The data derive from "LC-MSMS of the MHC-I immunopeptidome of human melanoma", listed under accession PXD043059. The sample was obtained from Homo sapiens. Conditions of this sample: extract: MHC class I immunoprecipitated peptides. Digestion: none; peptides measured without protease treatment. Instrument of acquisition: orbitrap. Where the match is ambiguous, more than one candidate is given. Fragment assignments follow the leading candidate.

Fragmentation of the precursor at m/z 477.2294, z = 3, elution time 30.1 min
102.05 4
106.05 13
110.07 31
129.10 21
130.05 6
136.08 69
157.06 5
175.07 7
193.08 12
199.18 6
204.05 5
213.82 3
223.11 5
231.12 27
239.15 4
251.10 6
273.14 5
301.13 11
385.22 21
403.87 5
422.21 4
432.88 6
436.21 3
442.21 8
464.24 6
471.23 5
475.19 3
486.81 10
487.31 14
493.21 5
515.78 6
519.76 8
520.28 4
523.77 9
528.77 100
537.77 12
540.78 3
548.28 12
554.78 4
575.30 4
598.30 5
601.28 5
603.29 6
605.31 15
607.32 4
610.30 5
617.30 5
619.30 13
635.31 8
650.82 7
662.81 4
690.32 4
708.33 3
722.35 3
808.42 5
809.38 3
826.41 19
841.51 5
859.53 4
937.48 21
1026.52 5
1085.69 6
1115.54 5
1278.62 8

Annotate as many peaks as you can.
b9-H2O^2+ (528.77); imm. Y (136.08); imm. H (110.07); b3 (385.22); b8 (937.48); y1 (106.05); b10^2+ (619.30); b4 (548.28); y2 (193.08); b9^2+ (537.77); internal HY (301.13); b5 (635.31); y2-H2O (175.07); y11^2+ (650.82); internal YS (251.10); b1 (130.05); y5-H2O (603.29); y4 (493.21); internal YS-CO (223.11); p-H2O^3+ (471.23); b10-H2O^2+ (610.30); y10^2+ (601.28); b5-H2O (617.30); internal HY-CO (273.14); y6-H2O (690.32); a5 (607.32); b11^2+ (662.81); b7 (809.38); b6 (722.35); y4-H2O (475.19); y6 (708.33)

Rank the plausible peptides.
[Acetyl]-SVRYSSSKHYSS - 0.99

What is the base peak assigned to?
m/z 528.77 = b9-H2O^2+; the first 9 residues (SVRYSSSKH), charge 2+ after loss of water.

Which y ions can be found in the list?
y1, y2, y4, y6, y10 and y11.